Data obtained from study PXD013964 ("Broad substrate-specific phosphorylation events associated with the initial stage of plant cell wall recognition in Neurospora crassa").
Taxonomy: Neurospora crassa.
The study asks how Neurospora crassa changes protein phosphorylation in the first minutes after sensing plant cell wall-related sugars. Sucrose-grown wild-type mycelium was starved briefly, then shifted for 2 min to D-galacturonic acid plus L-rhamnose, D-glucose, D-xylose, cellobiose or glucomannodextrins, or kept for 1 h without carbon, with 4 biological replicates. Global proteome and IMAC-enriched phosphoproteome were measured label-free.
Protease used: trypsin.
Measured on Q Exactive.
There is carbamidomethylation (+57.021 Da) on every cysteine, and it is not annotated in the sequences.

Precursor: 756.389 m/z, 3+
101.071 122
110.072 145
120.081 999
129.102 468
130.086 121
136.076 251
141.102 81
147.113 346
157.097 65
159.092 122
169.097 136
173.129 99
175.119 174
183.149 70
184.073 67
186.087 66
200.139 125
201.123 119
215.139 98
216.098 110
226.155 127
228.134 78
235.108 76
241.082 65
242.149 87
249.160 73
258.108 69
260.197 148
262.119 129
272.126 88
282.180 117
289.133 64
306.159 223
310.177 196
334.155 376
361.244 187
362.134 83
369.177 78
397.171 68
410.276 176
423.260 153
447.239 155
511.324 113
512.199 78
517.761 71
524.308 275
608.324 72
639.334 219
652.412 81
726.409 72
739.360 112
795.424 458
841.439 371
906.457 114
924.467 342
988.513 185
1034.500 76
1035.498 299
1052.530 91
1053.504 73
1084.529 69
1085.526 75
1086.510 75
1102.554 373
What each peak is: {"y1": 147.11, "y2": 260.20, "y3": 361.24, "y4": 524.31, "y5": 639.33, "y7": 795.42, "y8": 924.47, "y9": 1052.53, "b2": 226.16, "b4": 410.28, "b5": 511.32, "b7": 726.41, "b8": 841.44, "b9": 988.51, "b10": 1102.55, "b11++": 608.32, "y1-H2O": 129.10, "y1-NH3": 130.09, "y8-H2O": 906.46, "y9-NH3": 1035.50, "y9-H2O++": 517.76, "b10-NH3": 1085.53, "internal PA-CO": 141.10, "internal GV": 157.10, "internal PA": 169.10, "internal NI-CO": 200.14, "internal IT": 215.14, "internal TN": 216.10, "internal NI": 228.13, "internal IQ": 242.15, "internal QE": 258.11, "internal FN": 262.12, "internal GVD": 272.13, "internal PAI": 282.18, "immonium Q": 101.07, "immonium F": 120.08, "immonium Y": 136.08}
Candidate: KPAITNTDFNIQEGVDYTLK [99%]
Calculated mass: 2266.1481 Da | Bonds covered: 15 of 19 | Organism: Neurospora crassa | Termini: one end was not made by the enzyme | Order not fixed by the main ion series: K1-P2, A3-I4, N6-T7, G14-V15